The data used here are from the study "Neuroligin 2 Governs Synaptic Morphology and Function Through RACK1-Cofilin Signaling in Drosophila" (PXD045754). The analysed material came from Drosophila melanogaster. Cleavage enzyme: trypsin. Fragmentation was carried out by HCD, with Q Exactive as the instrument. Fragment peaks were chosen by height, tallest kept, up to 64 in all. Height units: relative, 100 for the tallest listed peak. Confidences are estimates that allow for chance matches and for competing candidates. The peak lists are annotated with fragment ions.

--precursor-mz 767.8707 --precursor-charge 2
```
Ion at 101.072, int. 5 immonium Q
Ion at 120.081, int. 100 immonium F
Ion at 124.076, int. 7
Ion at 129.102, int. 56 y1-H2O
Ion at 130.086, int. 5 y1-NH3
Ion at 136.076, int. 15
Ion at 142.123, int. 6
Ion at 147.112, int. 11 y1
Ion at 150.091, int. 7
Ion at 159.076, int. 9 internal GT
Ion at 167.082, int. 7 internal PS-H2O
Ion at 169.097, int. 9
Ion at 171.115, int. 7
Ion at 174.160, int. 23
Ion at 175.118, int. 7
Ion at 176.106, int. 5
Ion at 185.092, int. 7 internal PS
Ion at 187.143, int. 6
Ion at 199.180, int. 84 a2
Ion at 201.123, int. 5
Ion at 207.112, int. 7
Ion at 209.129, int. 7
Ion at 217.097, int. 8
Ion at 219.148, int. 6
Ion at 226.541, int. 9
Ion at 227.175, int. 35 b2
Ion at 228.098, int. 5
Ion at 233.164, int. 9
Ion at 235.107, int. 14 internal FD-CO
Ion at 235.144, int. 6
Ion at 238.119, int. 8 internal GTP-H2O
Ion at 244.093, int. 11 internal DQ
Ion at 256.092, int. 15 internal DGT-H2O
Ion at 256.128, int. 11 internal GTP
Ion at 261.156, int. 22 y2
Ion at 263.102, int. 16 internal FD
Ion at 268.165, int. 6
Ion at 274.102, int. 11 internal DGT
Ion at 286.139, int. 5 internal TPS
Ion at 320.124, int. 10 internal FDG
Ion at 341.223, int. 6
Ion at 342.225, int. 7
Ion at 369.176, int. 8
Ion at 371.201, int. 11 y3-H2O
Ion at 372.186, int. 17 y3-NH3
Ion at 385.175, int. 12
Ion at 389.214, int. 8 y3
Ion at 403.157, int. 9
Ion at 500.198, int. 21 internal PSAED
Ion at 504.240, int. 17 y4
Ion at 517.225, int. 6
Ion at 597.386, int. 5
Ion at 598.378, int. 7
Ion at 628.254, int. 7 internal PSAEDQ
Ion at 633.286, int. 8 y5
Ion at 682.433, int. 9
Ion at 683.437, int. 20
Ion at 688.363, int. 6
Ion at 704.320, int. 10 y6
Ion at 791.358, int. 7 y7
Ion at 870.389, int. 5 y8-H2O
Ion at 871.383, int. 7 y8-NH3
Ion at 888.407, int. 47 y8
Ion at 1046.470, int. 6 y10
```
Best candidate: LLFDGTPSAEDQNK
Confidence: firm, 99%
Elemental formula: C66H103N17O25 | Calculated mass: 1533.7311 Da | Matched intensity: 71% | Cleavages seen: 10 of 13 | Source protein: Endonuclease G inhibitor, isoform A (EndoGI, Q9V3V9) | Position in protein: 259-272